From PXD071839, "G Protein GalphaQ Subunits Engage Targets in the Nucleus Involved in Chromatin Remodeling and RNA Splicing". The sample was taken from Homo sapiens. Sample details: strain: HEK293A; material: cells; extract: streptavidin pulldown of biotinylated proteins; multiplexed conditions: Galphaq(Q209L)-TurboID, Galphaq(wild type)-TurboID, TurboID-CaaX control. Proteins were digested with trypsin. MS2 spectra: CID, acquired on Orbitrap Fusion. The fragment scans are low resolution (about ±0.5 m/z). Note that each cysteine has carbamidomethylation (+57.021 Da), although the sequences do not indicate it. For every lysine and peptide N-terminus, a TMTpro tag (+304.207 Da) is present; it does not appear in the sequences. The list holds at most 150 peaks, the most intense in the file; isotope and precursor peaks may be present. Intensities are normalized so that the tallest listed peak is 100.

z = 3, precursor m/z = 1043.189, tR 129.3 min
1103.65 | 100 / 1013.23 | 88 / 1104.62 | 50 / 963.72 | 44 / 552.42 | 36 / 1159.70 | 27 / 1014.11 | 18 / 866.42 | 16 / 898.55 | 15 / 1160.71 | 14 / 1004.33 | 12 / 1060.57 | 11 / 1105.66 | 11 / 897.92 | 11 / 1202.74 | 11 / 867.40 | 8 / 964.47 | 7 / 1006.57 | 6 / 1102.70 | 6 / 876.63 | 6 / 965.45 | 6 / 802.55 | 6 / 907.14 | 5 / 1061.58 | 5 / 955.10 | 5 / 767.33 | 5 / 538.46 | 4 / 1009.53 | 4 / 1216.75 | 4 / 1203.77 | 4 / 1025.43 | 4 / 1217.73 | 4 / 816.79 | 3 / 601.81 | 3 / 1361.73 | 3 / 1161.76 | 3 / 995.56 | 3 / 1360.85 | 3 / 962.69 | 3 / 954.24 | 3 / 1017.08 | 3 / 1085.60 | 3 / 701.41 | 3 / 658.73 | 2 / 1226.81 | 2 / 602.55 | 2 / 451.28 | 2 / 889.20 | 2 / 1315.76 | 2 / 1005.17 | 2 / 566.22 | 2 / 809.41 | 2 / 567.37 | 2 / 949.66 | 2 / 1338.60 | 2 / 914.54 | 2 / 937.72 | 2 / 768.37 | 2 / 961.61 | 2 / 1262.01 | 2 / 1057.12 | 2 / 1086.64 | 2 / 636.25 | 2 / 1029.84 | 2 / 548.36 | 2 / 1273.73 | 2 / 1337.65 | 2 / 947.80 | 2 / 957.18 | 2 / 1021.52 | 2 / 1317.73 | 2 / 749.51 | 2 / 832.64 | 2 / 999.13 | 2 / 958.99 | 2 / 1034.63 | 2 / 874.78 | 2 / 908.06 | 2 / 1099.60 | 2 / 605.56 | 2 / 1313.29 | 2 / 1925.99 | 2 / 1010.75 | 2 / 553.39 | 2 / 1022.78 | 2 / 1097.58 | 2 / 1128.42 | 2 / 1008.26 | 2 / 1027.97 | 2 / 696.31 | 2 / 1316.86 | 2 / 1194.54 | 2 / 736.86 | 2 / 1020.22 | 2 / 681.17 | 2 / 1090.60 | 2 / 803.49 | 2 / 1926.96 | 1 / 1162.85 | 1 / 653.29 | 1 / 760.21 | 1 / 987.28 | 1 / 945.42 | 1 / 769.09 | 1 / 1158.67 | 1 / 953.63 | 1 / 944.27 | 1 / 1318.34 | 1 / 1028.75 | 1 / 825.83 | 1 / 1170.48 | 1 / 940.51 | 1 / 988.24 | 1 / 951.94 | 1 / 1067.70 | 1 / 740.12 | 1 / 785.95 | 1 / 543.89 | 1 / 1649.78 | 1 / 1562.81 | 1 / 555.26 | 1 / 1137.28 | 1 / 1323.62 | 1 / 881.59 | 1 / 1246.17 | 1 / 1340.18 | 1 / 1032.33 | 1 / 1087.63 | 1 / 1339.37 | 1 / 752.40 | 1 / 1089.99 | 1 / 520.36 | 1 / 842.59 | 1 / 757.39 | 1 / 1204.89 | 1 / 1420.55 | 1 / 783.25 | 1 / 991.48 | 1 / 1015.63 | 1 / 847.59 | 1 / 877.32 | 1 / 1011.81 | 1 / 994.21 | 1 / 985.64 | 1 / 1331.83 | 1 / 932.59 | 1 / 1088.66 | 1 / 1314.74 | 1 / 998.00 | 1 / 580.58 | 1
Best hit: SYGGYEVVGGSSDSYLVPGM(ox)TYSK 99%
Mods: oxidation on M20; Formula: C127[13C]14H213N27[15N]4O46S; Calculated mass: 3126.5353 Da; Intensity explained: 62%
Fragment matches:
- y1, 451.28
- y2, 538.46
- y7^2+, 552.42
- y8^2+, 601.81
- y3, 701.41
- y4, 802.55
- y4 M+1, 803.49
- b15-H2O^2+, 897.92
- b15^2+, 907.14
- y5, 949.66
- b6, 961.61
- b16^2+, 963.72
- b17-H2O^2+, 1004.33
- y6, 1006.57
- b17^2+, 1013.23
- b7, 1060.57
- y7-H2O, 1085.60
- y7-H2O M+1, 1086.64
- y7, 1103.65
- y7 M+1, 1104.62
- b8, 1159.70
- b8 M+1, 1160.71
- y8, 1202.74
- y8 M+1, 1203.77
- b9, 1216.75
- b9 M+1, 1217.73
- y9, 1315.76
- y9 M+1, 1316.86
- b11, 1360.85
- b11 M+1, 1361.73